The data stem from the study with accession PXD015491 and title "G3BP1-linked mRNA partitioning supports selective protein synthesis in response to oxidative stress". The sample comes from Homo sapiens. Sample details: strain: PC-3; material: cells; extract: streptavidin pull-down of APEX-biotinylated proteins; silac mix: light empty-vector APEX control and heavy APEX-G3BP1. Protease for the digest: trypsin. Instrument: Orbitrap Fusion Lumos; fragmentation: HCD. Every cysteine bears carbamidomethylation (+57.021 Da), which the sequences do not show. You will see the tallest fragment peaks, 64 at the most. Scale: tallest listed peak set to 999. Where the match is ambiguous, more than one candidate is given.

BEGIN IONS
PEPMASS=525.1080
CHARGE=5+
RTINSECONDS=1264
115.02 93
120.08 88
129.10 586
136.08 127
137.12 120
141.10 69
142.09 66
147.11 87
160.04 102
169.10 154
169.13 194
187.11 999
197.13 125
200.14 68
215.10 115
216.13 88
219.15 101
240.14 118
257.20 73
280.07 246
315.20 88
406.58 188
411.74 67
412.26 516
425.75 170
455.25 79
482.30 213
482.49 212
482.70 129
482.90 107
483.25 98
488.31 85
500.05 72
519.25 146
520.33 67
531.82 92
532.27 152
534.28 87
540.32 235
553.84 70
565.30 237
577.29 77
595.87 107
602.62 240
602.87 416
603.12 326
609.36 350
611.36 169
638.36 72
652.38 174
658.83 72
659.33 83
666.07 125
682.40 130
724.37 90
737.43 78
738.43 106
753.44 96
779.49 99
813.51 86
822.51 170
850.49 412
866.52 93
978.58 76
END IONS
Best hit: DVPVKKPAGPSISKPAAKPAAAGAPPAK
Posterior probability: 0.90
Calculated mass: 2620.5065 Da
Mass error: -1.1 ppm
Share of listed intensity explained: 51%
Bonds covered: 12 of 27
Taxon: Homo sapiens
Neutral mass: 2620.504 Da
Matched peaks: y1 (147.11), y3 (315.20), y4 (412.26), y6 (540.32), y7 (611.36), y8 (682.40), y9 (753.44), y10 (850.49), y10++ (425.75), y11 (978.58), y14++ (609.36), y14+++ (406.58), y22+++ (652.38), y26^5 (482.30), b2 (215.10), b24+++ (737.43), y1-H2O (129.10), y2-H2O (200.14), a2 (187.11), PAA internal (240.14), y26^5 isotope (482.49), y26^5 2nd isotope (482.70), y26^5 3rd isotope (482.90)